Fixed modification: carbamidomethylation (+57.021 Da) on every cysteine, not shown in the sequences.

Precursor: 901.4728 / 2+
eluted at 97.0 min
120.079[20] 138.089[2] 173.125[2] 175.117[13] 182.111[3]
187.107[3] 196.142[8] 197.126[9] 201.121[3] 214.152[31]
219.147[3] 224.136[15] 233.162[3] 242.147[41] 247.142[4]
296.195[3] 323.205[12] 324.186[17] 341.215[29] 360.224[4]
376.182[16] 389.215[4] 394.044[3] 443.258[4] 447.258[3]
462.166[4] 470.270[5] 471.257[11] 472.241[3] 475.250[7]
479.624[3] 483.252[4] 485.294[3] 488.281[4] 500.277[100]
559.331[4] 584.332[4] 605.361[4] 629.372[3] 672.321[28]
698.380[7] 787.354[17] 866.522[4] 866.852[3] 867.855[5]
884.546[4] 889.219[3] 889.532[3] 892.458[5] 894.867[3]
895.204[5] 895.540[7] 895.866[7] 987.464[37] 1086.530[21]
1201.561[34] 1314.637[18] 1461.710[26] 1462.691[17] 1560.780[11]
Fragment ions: y1 +R (175.117), y4 +PVE (500.277), y6 +GD (672.321), y7 +D (787.354), y9 +SI (987.464), y10 +V (1086.530), y11 +D (1201.561), y12 +L (1314.637), y13 +F (1461.710), y14 +V (1560.780), b2 +QL (242.147), b3 +V (341.215), b4 +F (488.281), y4-NH3 (483.252), b2-H2O (224.136), b3-H2O (323.205), b3-NH3 (324.186), b4-H2O (470.270), b4-NH3 (471.257), b5-NH3 (584.332), b6-H2O (698.380), a2 (214.152), precursor-H2O(2+) (892.458), internal SI-CO (173.125), internal VS (187.107), internal PV (197.126), internal SI (201.121), internal VF-CO (219.147), internal VF (247.142), internal LVF (360.224), internal FLD (376.182), internal VFLD (475.250), F immonium (120.079)
Best match: QLVFLDVSIDGDPVER (0.99)
Modified residues: none; Chemical formula: C80H128N20O27; Intensity explained: 83%; Cleavages seen: 10 of 15; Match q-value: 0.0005; Observed mass: 1800.931 Da; Order not shown by the fragments: Q1-L2, S8-I9, G11-D12, P13-E15

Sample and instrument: Recorded for this sample: organism: Nicotiana benthamiana. Protein cleavage by trypsin. Recorded with HCD fragmentation (instrument: Orbitrap Exploris 480).